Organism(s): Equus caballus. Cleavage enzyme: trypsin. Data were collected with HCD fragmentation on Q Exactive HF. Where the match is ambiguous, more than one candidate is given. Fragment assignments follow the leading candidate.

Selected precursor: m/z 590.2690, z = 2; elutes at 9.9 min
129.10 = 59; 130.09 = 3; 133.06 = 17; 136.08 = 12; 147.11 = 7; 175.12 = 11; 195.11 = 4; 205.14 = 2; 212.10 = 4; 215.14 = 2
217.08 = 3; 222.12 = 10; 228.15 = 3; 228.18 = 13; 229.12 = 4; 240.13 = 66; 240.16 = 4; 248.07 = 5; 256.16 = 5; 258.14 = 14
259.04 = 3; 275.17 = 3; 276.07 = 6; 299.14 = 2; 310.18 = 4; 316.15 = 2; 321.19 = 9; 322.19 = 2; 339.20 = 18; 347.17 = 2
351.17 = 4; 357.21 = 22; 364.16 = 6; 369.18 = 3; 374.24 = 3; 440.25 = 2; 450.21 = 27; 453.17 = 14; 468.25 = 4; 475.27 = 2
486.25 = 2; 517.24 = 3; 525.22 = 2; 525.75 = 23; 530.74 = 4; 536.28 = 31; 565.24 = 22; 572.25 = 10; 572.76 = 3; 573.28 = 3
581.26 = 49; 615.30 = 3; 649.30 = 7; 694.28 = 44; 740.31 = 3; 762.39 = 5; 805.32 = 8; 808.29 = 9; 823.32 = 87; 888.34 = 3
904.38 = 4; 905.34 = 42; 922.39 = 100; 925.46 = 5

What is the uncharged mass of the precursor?
The calculation (m/z − 1.00728) × 2 returns 1178.523 Da.

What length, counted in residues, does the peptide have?
Number of residues: 10.

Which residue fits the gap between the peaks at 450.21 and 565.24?
The gap comes to 115.03. The residue that fits is aspartate (D), residue mass 115.03.

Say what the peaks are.
y1 +R (175.12); y4 +GSM (450.21); y5 +D (565.24); y6 +E (694.28); y7 +E (823.32); y8 +V (922.39); y9++ +K (525.75); b2 +EK (258.14); b3 +V (357.21); b4 +E (486.25); b5 +E (615.30); y7-H2O (805.32); y8-H2O (904.38); y9-NH3++ (517.24); b2-H2O (240.13); b3-H2O (339.20); b4-H2O (468.25); prec-H2O++ (581.26); internal VE (229.12)

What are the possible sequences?
  EKVEEDGSMR - 0.99

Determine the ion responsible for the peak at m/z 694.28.
Peak m/z 694.28 -> y6: the last 6 residues (EDGSMR), charge 1+.

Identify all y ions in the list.
y1, y4, y5, y6, y7, y8 and y9.

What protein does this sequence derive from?
Lipocalin/cytosolic fatty-acid binding domain-containing protein (LOC100053653, A0A5F5PJ61), residues 48 to 57.

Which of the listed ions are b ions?
b2, b3, b4 and b5.